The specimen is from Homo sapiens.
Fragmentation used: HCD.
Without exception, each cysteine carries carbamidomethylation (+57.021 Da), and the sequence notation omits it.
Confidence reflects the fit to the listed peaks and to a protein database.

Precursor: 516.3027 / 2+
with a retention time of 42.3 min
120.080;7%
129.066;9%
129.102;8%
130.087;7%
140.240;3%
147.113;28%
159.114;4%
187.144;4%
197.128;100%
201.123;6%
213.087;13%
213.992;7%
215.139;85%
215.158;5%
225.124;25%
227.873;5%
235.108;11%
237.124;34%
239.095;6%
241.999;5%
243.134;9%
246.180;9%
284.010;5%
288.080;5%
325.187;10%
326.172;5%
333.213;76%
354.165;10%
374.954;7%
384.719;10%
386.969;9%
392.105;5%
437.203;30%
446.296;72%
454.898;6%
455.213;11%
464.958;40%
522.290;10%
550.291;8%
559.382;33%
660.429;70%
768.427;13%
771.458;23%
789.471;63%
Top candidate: EIETIISVK
Reliability: 0.99
Mods: none
Formula: C46H82N10O16
Mass error: -0.2 ppm
Cleavages seen: 7 of 8
Taxon: Homo sapiens
Neutral mass: 1030.591 Da
Residues whose order the peaks leave open: E1-I2
Annotation:
120.080;7% unassigned
129.066;9% unassigned
129.102;8% y1-18
130.087;7% y1-17
140.240;3% unassigned
147.113;28% y1
159.114;4% unassigned
187.144;4% unassigned
197.128;100% unassigned
201.123;6% int. IS
213.087;13% unassigned
213.992;7% unassigned
215.139;85% a2
215.158;5% unassigned
225.124;25% b2-18
227.873;5% unassigned
235.108;11% unassigned
237.124;34% unassigned
239.095;6% unassigned
241.999;5% unassigned
243.134;9% b2
246.180;9% y2
284.010;5% unassigned
288.080;5% unassigned
325.187;10% unassigned
326.172;5% unassigned
333.213;76% y3
354.165;10% b3-18
374.954;7% unassigned
384.719;10% unassigned
386.969;9% unassigned
392.105;5% unassigned
437.203;30% unassigned
446.296;72% y4
454.898;6% unassigned
455.213;11% b4-18
464.958;40% unassigned
522.290;10% unassigned
550.291;8% unassigned
559.382;33% y5
660.429;70% y6
768.427;13% unassigned
771.458;23% y7-18
789.471;63% y7